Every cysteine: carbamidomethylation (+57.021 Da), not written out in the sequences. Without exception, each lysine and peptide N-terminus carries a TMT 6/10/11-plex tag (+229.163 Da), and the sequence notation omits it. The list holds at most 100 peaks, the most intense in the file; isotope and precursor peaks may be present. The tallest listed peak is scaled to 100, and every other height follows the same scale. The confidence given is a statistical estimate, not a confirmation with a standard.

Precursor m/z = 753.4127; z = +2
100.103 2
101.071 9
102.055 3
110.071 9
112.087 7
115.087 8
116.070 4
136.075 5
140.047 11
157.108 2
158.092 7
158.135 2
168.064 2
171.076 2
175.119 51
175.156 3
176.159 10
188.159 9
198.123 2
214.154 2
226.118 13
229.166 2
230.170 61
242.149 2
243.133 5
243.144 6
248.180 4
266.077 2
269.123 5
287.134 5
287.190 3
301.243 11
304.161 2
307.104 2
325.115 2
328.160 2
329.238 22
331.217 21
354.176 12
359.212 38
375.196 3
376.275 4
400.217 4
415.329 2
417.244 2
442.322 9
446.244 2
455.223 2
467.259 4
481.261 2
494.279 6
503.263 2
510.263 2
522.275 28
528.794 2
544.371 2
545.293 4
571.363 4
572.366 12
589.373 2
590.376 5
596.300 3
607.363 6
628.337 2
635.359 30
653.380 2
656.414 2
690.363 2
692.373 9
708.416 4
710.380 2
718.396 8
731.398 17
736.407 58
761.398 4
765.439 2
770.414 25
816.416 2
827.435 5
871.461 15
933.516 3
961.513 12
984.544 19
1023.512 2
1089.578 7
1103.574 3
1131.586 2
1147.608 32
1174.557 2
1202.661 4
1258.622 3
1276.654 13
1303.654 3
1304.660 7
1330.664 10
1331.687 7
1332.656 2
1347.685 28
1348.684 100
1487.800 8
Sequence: EYLTPQQLER (0.99)
Modifications: only the fixed ones; Chemical formula: C64[13C]4H109N16[15N]O21; Monoisotopic mass: 1504.8088 Da; Cleavages seen: 8 of 9; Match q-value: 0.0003; Protein: E3 UFM1-protein ligase 1 homolog (v1g184952, A7S2N8); Neutral mass: 1504.811 Da; Order not fixed by the main ion series: P5-Q6
Matched peaks:
* 101.071 = immonium Q
* 102.055 = immonium E
* 112.087 = immonium R-NH3
* 136.075 = immonium Y
* 157.108 = y1-H2O
* 158.092 = y1-NH3
* 175.119 = y1
* 198.123 = int PQ-CO
* 214.154 = int QL-CO
* 226.118 = int PQ
* 230.170 = cleaved tag
* 242.149 = int QL
* 243.133 = int LE
* 287.134 = y2-NH3
* 304.161 = y2
* 331.217 = a1
* 354.176 = int PQQ
* 359.212 = b1
* 400.217 = y3-NH3
* 417.244 = y3
* 455.223 = int TPQQ
* 467.259 = int PQQL
* 494.279 = a2
* 522.275 = b2
* 596.300 = int PQQLE
* 607.363 = a3
* 635.359 = b3
* 708.416 = a4
* 718.396 = b4-H2O
* 736.407 = b4
* 770.414 = y6
* 871.461 = y7
* 933.516 = a6
* 961.513 = b6
* 984.544 = y8
* 1089.578 = b7
* 1147.608 = y9
* 1202.661 = b8

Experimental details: The biological source of the sample is Nematostella vectensis. Sample details: material: decellularized mesoglea (extracellular matrix). Protease: trypsin. Spectra were acquired on Q Exactive.